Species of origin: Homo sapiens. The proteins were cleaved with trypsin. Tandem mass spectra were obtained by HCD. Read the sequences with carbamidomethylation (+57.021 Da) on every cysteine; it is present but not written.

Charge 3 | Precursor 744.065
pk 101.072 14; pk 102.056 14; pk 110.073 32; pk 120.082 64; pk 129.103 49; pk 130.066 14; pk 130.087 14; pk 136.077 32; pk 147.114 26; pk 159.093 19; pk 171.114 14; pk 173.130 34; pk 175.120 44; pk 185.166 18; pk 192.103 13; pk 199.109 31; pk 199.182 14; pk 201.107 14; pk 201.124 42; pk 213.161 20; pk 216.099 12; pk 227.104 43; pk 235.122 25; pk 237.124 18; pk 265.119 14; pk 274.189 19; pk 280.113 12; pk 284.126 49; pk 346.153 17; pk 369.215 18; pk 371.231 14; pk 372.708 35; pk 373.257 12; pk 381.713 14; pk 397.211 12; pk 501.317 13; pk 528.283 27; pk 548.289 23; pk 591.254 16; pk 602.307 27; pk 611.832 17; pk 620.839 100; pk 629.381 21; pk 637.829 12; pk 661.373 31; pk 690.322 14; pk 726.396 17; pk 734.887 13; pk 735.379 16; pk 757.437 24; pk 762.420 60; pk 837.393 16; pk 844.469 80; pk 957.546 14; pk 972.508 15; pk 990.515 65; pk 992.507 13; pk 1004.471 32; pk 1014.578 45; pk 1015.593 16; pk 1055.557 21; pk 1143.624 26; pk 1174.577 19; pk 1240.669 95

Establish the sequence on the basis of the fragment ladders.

The precursor appears at m/z 744.065 with charge 3+; its neutral mass is 2229.173 Da.

In the y series, reading runs from the C-terminus and begins at water plus a proton (19.018):
y1 175.120: +156.102 = R
y2 274.189: +99.069 = V
y3 373.257: +99.068 = V
y4 501.317: +128.060 = Q
y5 629.381: +128.064 = Q
y6 757.437: +128.056 = Q
y7 844.469: +87.032 = S
y8 957.546: +113.077 = L/I
y9 1014.578: +57.032 = G
y10 1143.624: +129.046 = E
y11 1240.669: +97.045 = P
Going from the last y ion to the whole peptide (MH+): 989.51 = an open gap

Starting from a proton (1.007), the b series reads from the N-terminus:
b2 235.122: +234.115 = a gap that may be A + Y, or F + S, or H + P (this step gives no order)
b ion 548.289: +313.167 = an open gap
b ion 661.373: +113.084 = L/I
b ion 762.420: +101.047 = T
b ion 990.515: +228.095 = a gap that may be D + L/I, or E + V, or M + P, or N + N (this step gives no order)

From these steps alone: <234.115><313.167>LT<228.095>PEGLSQQQVVR. Leu and Ile weigh the same, so both are written L.

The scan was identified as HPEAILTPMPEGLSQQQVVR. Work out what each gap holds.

234.115: HP, 234.112 by calculation
313.167: EAI, 313.164 by calculation
228.095: PM, 228.093 by calculation
Calculated mass 2229.158 Da; observed 2229.173 Da.

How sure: 99%
Interpreted peaks: y11²⁺ at 620.839, y11 at 1240.669, y7 at 844.469, b9 at 990.515, b7 at 762.420, internal-PEG at 284.126, y9 at 1014.578, y1 at 175.120, internal-PE at 227.104, internal-LS at 201.124, b7-H2O²⁺ at 372.708, internal-LS-CO at 173.130, imm. H at 110.073, internal-TP at 199.109, b6 at 661.373, y10 at 1143.624, b2 at 235.122, y6 at 757.437, b5 at 548.289, y5 at 629.381, y2 at 274.189, b3-H2O at 346.153, y11-H2O²⁺ at 611.832, b9-H2O at 972.508, y8 at 957.546, internal-GL at 171.114, imm. E at 102.056, b7²⁺ at 381.713, imm. Q at 101.072, y13²⁺ at 734.887, y4 at 501.317, internal-PEGL at 397.211, internal-SQ at 216.099, y3 at 373.257